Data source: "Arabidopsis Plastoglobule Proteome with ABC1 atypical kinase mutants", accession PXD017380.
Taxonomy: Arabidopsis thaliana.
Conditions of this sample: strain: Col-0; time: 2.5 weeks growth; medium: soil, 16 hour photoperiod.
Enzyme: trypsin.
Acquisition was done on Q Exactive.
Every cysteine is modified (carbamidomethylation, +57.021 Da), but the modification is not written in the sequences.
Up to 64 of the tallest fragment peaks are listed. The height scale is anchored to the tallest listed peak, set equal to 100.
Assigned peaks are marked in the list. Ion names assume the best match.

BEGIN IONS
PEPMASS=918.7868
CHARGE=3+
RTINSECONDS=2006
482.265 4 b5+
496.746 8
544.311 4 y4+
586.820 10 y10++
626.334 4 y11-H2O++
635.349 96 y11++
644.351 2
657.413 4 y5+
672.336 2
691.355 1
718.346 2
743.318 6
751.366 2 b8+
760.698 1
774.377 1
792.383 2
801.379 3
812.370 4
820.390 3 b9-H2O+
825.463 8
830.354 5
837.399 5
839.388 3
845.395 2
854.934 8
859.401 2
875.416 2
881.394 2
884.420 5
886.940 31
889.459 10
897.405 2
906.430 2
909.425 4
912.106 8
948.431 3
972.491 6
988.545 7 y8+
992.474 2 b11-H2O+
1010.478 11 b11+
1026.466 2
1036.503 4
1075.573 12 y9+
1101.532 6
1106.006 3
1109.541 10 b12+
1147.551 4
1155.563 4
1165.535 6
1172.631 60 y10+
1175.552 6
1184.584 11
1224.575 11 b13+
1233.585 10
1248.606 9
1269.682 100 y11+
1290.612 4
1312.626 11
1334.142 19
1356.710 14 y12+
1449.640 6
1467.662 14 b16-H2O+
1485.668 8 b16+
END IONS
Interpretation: PTPVSPDGSTAVDSSSPPSTTELQIQR
Certainty: strong
Share of listed intensity explained: 60%
Cleavages seen: 12 of 26